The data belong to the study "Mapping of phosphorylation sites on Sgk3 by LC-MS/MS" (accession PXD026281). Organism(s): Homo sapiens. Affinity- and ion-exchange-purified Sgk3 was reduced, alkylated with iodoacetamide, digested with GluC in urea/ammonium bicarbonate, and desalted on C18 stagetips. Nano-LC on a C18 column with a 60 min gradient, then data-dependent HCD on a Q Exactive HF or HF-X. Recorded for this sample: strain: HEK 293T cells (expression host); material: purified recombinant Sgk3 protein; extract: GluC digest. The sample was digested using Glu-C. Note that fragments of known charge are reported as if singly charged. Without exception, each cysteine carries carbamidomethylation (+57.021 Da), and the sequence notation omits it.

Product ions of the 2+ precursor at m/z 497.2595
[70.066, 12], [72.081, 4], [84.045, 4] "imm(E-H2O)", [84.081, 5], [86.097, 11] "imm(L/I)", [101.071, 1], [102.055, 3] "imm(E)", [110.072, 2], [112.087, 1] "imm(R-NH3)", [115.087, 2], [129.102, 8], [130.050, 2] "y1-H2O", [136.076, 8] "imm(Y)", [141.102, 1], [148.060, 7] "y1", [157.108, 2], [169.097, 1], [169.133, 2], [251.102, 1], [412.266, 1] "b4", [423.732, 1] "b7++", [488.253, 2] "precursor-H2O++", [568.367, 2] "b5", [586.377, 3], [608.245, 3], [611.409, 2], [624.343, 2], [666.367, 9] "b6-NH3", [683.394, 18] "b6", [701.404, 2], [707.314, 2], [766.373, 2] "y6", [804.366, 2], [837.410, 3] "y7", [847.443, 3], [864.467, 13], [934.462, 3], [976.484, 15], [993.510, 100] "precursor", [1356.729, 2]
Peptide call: RAALRDYE
Certainty: 0.99
PTMs: none
Precursor error: +0.5 ppm
Explained intensity: 65%
Backbone bonds with an ion: 6 of 7
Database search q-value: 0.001